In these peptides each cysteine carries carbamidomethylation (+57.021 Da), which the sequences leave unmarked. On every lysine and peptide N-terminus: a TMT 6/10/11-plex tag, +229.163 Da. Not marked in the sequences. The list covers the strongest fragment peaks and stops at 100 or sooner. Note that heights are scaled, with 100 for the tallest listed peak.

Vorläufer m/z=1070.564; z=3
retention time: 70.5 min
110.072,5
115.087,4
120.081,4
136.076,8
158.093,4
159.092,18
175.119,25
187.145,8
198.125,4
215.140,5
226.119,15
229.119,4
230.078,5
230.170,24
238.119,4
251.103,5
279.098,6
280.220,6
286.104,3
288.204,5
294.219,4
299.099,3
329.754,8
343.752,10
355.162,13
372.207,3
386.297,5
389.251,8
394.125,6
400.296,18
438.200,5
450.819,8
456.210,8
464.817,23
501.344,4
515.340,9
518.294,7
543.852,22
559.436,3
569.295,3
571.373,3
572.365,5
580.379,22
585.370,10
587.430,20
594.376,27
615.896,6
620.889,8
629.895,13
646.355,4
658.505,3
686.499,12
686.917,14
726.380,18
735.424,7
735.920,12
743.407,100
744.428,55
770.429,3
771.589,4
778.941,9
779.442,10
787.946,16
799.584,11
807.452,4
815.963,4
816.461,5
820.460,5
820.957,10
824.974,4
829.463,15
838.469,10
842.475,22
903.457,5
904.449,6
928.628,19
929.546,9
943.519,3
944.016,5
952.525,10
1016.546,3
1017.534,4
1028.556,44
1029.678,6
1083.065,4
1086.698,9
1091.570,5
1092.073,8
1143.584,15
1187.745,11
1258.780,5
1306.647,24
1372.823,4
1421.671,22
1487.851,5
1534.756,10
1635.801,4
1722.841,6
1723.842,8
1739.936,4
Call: KVIETGTANDSTIDYDWVPQETLR
ID confidence: 99%
Modifications: only the fixed ones; Theoretical neutral mass: 3208.6658 Da; Bonds covered: 23 of 23; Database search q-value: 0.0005; Organism: Drosophila melanogaster; Neutral mass: 3208.670 Da
Fragment annotation:
  175.12 y1
  288.20 y2
  389.25 y3
  518.29 y4
  646.36 y5
  743.41 y6
  372.21 y6^2
  842.48 y7
  1028.56 y8
  1143.58 y9
  1306.65 y10
  1421.67 y11
  1534.76 y12
  1635.80 y13
  1722.84 y14
  587.43 b1
  294.22 b1^2
  686.50 b2
  343.75 b2^2
  799.58 b3
  400.30 b3^2
  928.63 b4
  464.82 b4^2
  1029.68 b5
  515.34 b5^2
  1086.70 b6
  543.85 b6^2
  1187.75 b7
  594.38 b7^2
  1258.78 b8
  629.90 b8^2
  1372.82 b9
  686.92 b9^2
  1487.85 b10
  744.43 b10^2
  787.95 b11^2
  838.47 b12^2
  952.53 b14^2
  1091.57 b16^2
  158.09 y1-NH3
  726.38 y6-NH3
  585.37 b7-H2O^2
  620.89 b8-H2O^2
  735.42 b10-H2O^2
  735.92 b10-NH3^2
  778.94 b11-H2O^2
  829.46 b12-H2O^2
  943.52 b14-H2O^2
  944.02 b14-NH3^2
  1083.07 b16-NH3^2
  559.44 a1
  658.51 a2
  771.59 a3
  187.15 int TI-CO
  198.13 int PQ-CO
  215.14 int TI
  226.12 int PQ
  229.12 int ID
  230.08 int ND
  251.10 int DY-CO
  279.10 int DY
  355.16 int PQE
  394.13 int DYD
  456.21 int PQET
  569.30 int PQETL
  136.08 imm. Y
  159.09 imm. W
  230.17 tag ion
  779.44 b11-H2O^2 M+1
  1092.07 b16^2 M+1
  1723.84 y14 M+1

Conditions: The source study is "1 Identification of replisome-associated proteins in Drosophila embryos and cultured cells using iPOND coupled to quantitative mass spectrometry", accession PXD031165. Organism(s): Drosophila melanogaster. Proteins were proteolysed with trypsin. Fragmentation technique: HCD.